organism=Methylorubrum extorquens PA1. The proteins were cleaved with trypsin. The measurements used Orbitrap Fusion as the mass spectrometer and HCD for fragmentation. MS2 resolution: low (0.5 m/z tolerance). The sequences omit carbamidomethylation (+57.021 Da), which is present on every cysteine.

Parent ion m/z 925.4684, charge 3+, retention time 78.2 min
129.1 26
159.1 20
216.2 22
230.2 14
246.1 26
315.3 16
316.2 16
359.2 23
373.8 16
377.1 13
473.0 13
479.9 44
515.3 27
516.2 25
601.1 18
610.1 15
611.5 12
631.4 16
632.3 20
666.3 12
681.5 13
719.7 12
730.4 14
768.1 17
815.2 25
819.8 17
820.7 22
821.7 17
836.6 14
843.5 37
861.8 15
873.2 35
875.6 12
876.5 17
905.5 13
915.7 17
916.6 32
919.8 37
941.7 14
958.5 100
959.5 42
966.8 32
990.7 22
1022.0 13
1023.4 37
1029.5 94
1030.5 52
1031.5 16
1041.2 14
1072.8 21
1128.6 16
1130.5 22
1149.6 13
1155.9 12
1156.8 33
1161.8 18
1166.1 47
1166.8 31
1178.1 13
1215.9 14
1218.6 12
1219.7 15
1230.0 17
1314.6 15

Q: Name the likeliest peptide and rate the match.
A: SAASKADVIFLDLEDAVAPDDKEQAR (prob. 99%)

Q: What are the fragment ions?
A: b2 (159.1) | b3 (230.2) | y2 (246.1) | b7^2 or y5^2 (316.2) | y6^2 (373.8) | y8^2 (479.9) | y9^2 (515.3) | b12^2 (610.1) | y5 or b7 (631.4) | b13^2 (666.3) | b8 (730.4) | y15^2 (836.6) | b9 (843.5) | y24^3 or b17^2 (873.2) | prec-H2O^3 (919.8) | y8 (958.5) | y8 isotope (959.5) | y17^2 (966.8) | y18^2 (1023.4) | y9 (1029.5) | y9 isotope (1030.5) | y19^2 or b21^2 (1072.8) | y10 (1128.6) | y20^2 (1130.5) | y21-H2O^2 (1156.8) | y21^2 (1166.1) | b12 (1218.6) | y22^2 (1230.0) | y12 (1314.6)